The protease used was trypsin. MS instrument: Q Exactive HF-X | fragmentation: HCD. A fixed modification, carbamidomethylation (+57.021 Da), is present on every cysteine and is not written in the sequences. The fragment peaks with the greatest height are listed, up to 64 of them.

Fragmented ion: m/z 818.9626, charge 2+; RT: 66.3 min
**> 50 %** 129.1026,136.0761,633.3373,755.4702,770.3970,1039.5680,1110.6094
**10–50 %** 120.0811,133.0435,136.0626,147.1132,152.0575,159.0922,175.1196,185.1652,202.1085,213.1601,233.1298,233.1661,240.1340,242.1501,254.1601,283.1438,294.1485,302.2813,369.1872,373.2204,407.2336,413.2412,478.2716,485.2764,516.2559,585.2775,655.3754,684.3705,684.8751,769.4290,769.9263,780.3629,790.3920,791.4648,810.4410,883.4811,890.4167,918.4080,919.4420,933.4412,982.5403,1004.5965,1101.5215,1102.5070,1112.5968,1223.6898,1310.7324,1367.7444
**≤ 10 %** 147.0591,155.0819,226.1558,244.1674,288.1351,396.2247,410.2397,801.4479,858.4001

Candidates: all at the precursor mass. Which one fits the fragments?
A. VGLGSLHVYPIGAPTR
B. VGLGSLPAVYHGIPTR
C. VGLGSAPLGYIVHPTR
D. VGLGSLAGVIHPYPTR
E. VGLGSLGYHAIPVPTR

Answer: D, VGLGSLAGVIHPYPTR. The b and y ions that match come to 8 for A, 8 for B, 8 for C, 15 for D and 8 for E.

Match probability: 0.99
Peak labels:
  129.10 a2
  136.08 Imm-Y
  175.12 y1
  185.17 internal-VI-CO
  213.16 internal-VI
  242.15 internal-LAG
  373.22 y3
  396.22 b5-H2O
  633.34 y5
  655.38 b8
  684.37 y13^2+
  684.88 y13^2+ 13C
  769.43 y15^2+
  769.93 y15^2+ 13C
  770.40 y6
  810.44 parent-NH3^2+
  883.48 y7
  982.54 y8
  1004.60 b11
  1039.57 y9
  1110.61 y10
  1223.69 y11
  1310.73 y12
  1367.74 y13